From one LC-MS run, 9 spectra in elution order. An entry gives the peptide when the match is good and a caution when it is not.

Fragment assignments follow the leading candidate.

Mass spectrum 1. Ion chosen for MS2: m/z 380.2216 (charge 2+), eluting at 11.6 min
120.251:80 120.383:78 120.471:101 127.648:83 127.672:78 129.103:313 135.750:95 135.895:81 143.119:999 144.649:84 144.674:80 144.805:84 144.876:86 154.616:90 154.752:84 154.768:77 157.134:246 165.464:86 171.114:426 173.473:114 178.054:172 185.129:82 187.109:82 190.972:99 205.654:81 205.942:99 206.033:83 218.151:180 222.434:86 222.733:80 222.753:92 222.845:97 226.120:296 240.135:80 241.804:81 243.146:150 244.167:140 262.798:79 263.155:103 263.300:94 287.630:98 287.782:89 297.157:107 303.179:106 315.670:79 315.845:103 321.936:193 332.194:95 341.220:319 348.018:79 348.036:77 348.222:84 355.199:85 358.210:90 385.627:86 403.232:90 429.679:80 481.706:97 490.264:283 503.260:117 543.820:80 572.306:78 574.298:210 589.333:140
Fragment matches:
143.119	a2
171.114	b2
218.151	y2
332.194	y3
403.232	y4
490.264	y5
572.306	y6-NH3
589.333	y6
Candidate peptides:
* AVVSANKA, 0.85
Mods: none; Monoisotopic mass: 758.4287 Da; Order not fixed by the main ion series: A1-V2, K7-A8

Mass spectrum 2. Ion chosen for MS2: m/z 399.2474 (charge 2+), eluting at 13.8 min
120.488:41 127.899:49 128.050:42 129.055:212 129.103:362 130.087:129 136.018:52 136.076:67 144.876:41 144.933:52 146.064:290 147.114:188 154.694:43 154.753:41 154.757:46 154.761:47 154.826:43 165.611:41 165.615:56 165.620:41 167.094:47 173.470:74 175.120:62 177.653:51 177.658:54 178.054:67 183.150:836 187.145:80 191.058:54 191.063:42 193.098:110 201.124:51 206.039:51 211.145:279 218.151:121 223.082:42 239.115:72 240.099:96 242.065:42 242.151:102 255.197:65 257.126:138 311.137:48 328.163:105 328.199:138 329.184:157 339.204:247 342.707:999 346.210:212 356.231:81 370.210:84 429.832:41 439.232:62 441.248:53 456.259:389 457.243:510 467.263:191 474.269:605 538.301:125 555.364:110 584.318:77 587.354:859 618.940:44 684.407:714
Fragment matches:
129.103	y1-H2O
130.087	y1-NH3
147.114	y1
183.150	a2
201.124	y2-NH3
211.145	b2
218.151	y2
242.151	internal IQ
257.126	internal QQ
328.163	internal QQA
328.199	y3-H2O
329.184	y3-NH3
339.204	internal PIQ
342.707	y6(2+)
346.210	y3
370.210	internal IQQ
441.248	internal IQQA
456.259	y4-H2O
457.243	y4-NH3
467.263	internal PIQQ
474.269	y4
538.301	internal PIQQA
587.354	y5
684.407	y6
Candidate peptides:
* IPIQQAK, 0.98
Mods: none; Monoisotopic mass: 796.4807 Da; Order not fixed by the main ion series: none

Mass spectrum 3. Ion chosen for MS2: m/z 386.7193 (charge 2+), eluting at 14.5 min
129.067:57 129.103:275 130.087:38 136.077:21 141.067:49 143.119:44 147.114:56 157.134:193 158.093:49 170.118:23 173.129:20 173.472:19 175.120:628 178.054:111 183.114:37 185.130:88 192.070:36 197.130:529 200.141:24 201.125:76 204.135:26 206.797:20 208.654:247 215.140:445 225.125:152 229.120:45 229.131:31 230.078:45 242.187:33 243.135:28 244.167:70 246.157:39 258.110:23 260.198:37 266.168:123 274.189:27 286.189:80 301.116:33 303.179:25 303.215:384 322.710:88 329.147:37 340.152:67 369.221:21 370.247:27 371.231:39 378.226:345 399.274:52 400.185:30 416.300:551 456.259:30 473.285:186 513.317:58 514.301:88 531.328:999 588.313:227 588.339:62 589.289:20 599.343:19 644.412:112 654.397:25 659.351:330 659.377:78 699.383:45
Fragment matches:
157.134	a2
158.093	y1-NH3
175.120	y1
185.130	b2
258.110	internal ADA
303.179	y2
456.259	y4-NH3
473.285	y4
588.313	y5
659.351	y6
Candidate peptides:
* IADAVQR, 0.70

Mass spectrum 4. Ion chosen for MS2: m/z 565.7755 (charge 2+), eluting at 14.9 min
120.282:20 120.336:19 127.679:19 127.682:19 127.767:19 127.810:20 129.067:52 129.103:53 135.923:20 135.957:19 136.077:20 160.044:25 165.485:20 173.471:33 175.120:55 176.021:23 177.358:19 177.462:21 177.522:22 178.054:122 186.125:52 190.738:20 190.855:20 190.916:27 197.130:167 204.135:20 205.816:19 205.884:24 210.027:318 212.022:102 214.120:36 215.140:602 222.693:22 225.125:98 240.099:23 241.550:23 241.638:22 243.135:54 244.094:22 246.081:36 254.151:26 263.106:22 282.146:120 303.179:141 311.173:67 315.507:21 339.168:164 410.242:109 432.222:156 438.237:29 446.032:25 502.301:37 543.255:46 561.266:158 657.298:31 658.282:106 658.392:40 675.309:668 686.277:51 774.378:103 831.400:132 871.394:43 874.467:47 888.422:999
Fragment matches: -
Candidate peptides: unidentified

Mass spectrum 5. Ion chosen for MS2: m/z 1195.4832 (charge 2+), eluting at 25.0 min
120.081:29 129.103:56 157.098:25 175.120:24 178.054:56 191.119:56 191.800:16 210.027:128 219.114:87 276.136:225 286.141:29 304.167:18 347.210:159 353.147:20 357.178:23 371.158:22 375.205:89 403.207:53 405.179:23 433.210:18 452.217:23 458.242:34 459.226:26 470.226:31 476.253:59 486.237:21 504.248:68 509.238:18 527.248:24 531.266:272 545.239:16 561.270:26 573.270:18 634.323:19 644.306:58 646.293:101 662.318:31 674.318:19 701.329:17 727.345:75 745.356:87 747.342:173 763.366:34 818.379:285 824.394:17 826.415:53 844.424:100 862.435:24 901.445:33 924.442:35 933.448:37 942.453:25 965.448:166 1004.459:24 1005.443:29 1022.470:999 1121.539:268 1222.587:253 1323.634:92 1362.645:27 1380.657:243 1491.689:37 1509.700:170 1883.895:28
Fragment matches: -
Candidate peptides: unknown

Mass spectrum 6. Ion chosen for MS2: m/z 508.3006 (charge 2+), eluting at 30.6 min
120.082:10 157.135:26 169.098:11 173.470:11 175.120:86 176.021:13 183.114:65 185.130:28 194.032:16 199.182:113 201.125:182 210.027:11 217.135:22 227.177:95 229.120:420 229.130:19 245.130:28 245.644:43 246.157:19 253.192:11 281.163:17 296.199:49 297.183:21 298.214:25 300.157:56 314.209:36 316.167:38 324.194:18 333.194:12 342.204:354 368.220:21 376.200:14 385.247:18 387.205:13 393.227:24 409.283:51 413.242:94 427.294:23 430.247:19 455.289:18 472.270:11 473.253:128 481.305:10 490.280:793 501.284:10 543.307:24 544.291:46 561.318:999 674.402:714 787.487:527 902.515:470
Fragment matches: -
Candidate peptides: unknown

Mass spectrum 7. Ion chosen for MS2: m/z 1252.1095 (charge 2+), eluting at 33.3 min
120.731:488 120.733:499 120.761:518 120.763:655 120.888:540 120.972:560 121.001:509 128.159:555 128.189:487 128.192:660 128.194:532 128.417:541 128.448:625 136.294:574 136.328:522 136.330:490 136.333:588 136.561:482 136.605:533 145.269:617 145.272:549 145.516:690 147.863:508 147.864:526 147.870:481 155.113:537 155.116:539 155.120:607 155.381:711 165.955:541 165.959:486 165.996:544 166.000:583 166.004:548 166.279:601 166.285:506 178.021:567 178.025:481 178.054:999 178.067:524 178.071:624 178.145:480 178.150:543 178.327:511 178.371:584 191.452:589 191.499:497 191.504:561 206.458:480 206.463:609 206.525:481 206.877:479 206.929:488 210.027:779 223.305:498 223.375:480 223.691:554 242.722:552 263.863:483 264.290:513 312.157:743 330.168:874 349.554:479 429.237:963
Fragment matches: -
Candidate peptides: unassigned

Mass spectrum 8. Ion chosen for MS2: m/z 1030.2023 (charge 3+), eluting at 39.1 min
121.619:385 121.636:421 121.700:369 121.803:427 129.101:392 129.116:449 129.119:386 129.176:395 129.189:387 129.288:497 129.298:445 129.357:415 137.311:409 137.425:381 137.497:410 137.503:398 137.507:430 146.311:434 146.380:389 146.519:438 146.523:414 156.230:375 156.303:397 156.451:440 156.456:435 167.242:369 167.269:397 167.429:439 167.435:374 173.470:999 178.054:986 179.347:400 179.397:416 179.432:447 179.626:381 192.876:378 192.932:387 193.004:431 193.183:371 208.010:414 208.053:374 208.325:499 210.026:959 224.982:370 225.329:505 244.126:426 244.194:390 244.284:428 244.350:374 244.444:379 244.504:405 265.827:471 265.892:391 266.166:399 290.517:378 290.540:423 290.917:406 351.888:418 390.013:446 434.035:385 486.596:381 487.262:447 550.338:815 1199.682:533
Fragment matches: -
Candidate peptides: not identified

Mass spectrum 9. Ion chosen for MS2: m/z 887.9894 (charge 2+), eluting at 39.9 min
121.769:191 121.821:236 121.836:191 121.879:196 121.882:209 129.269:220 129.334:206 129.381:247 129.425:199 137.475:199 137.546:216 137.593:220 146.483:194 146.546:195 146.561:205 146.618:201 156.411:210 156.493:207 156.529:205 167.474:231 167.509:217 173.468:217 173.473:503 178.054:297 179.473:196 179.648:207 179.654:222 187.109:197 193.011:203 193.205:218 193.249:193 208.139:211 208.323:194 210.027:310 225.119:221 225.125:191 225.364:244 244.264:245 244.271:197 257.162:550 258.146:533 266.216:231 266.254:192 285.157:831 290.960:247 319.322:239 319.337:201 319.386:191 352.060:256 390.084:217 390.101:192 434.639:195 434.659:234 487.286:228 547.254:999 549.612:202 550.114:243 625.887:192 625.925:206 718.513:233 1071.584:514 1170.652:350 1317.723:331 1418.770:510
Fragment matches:
187.109	b2
258.146	b3
1071.584	y10
1170.652	y11
1317.723	y12
1418.770	y13
Candidate peptides:
* SVAVTFVNALLEVAADR, 0.85
Mods: none; Monoisotopic mass: 1773.9625 Da; Order not fixed by the main ion series: S1-V2, N8-R17

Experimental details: Derived from Candidatus Kuenenia stuttgartensis. Cell extract of the anammox bacterium Kuenenia stuttgartiensis strain CSTR1 was separated by size exclusion chromatography into 0.5 mL fractions. Each fraction and the crude extract were analysed by shotgun proteomics to map protein elution profiles. French press lysis, SEC (Superdex 200, 100 mM ammonium bicarbonate), GAPDH internal standard, DTT/IAA, trypsin digestion, C18 desalting, nano-LC-MS/MS on Orbitrap Fusion, 60 min gradient. Sample conditions: run type: fraction series; strain: CSTR1; material: cell extract; extract: size exclusion fraction F3 (0.5 mL); fraction: F3. The digestion used trypsin. Recorded with HCD fragmentation (instrument: Orbitrap Fusion).